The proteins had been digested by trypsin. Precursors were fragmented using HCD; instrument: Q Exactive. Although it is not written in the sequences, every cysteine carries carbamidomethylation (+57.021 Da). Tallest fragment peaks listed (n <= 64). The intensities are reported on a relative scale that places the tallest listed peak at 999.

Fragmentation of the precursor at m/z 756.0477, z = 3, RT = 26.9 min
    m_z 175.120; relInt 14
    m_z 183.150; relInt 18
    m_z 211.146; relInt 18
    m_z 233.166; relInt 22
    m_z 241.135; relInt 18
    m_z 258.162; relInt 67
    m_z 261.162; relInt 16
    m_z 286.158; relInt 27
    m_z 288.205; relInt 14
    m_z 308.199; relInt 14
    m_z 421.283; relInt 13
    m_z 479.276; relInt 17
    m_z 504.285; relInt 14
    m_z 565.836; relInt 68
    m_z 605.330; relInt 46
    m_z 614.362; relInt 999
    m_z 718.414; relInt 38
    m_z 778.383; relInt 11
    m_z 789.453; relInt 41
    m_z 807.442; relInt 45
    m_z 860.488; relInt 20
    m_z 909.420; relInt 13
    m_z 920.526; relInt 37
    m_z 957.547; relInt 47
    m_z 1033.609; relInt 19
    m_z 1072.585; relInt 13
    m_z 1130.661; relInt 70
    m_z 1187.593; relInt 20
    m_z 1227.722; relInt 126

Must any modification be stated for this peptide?
Negative.

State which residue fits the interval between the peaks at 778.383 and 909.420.
The match is methionine (M): gap 131.037, residue mass 131.040.

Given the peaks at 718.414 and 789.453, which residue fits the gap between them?
gap=71.039; residue=alanine (A); residue mass=71.037

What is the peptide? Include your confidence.
FLASDLMMAVDDPAAITSEIR
Certainty: high, 99%

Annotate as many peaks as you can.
[(957.547, "y9"), (605.330, "y5"), (789.453, "y7"), (718.414, "y6"), (233.166, "a2"), (1187.593, "y11"), (860.488, "y8"), (479.276, "y9++"), (261.162, "b2"), (288.205, "y2"), (504.285, "y4"), (175.120, "y1"), (909.420, "b8"), (778.383, "b7")]